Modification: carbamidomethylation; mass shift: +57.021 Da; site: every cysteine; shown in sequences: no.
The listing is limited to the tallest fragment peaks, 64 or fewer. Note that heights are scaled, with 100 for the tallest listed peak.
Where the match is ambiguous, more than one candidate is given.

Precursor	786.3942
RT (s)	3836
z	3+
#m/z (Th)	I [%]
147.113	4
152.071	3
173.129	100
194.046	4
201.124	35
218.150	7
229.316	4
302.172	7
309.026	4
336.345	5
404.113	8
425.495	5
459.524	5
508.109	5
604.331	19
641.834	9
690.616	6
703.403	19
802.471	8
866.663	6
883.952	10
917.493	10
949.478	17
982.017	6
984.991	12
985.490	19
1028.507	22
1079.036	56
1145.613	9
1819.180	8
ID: SITSAMNELQHDLDVVSDALAK
Confidence: firm
Modified residues: none
Calculated monoisotopic mass: 2356.1580 Da
Error: +1.2 ppm
Intensity explained: 84%
Bonds covered: 13 of 21
Organism: Homo sapiens
Residues whose order the peaks leave open: S1-I2, N7-Q10, D12-L13, S17-L20
Fragment ions: 147.11: y1 | 218.15: y2 | 604.33: y6 | 703.40: y7 | 802.47: y8 | 917.49: y9 | 1145.61: y11 | 641.83: y12^2 | 883.95: y16^2 | 949.48: y17^2 | 984.99: y18^2 | 1028.51: y19^2 | 1079.04: y20^2 | 201.12: b2 | 302.17: b3 | 173.13: a2 | 985.49: y18^2 iso1

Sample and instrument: Origin (species): Homo sapiens. Protein cleavage by trypsin. Fragmentation used: HCD.